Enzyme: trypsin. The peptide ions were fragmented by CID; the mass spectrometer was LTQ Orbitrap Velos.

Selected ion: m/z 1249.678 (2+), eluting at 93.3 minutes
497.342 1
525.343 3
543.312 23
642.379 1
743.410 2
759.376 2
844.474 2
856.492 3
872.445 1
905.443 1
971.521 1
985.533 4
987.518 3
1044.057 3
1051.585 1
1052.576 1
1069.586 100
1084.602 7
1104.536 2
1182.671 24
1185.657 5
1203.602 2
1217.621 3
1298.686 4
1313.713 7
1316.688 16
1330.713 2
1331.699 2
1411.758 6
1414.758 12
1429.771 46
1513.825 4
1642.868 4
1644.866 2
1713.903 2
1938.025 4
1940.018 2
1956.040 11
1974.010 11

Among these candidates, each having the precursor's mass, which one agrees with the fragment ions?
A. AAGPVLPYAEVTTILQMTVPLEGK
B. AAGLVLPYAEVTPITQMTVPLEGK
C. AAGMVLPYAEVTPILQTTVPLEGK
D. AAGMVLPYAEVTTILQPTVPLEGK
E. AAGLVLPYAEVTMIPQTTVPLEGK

E

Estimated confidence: 99%
Explained peaks:
- a6, 497.342
- b6, 525.343
- y5, 543.312
- y6, 642.379
- y8, 844.474
- b9, 856.492
- b10, 985.533
- y18 2+, 987.518
- y19 2+, 1044.057
- y10-H2O, 1051.585
- y10, 1069.586
- b11, 1084.602
- y11, 1182.671
- b12, 1185.657
- b13-H2O, 1298.686
- y12, 1313.713
- b13, 1316.688
- b14-H2O, 1411.758
- y13, 1414.758
- b14, 1429.771
- y14, 1513.825
- y15, 1642.868
- y16, 1713.903
- b19-H2O, 1938.025
- b19, 1956.040
- y18, 1974.010